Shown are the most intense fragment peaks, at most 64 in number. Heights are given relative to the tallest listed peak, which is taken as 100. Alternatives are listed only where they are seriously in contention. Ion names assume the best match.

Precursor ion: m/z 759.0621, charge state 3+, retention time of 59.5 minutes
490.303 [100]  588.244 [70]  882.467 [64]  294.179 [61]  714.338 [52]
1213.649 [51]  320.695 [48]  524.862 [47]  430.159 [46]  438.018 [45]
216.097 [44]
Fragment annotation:
216.097,b2
294.179,y2
490.303,y4
882.467,y7
Assignment: NTEMLLLSTLNYYQTPVFK, probability 60%; anything else, probability 40%
Neutral mass: 2274.164 Da

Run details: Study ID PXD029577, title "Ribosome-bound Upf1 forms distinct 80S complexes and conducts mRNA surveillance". Material from Saccharomyces cerevisiae was analysed. Sample details: method: Orbitrap Fusion Lumos, C-terminal FLAG tag dataset. Protease for the digest: trypsin.